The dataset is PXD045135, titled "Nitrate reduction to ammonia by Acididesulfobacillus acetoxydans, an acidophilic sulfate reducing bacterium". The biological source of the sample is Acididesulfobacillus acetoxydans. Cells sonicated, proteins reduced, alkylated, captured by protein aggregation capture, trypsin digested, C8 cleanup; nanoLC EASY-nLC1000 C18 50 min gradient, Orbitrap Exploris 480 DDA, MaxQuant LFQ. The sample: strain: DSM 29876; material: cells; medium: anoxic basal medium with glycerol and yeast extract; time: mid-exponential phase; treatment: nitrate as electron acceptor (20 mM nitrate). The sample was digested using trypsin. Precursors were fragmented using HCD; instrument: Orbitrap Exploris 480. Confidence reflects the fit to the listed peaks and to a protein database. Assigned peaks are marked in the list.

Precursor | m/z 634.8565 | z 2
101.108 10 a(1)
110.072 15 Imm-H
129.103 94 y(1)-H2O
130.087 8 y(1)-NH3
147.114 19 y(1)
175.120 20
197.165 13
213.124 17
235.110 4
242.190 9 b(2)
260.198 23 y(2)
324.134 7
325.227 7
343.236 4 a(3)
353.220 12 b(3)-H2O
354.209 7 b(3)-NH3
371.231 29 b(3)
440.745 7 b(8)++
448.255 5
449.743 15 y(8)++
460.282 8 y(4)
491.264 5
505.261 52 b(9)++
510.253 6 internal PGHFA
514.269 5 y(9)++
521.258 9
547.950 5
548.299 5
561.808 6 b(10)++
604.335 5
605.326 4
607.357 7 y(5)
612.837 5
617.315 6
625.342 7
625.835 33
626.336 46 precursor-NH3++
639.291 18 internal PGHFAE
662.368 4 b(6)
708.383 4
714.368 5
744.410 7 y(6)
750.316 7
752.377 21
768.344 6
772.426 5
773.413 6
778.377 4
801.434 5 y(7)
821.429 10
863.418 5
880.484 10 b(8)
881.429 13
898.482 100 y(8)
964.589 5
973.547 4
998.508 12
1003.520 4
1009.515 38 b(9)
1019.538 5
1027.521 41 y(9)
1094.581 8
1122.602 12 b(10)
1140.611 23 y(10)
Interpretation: KIEPGHFAEIK (confident)
Mods: none; Matched intensity: 69%; Backbone bonds with an ion: 10 of 10; Protein: Propeptide PepSY amd peptidase M4 (DEACI_1129, A0A8S0XAY7); Measured neutral mass: 1267.698 Da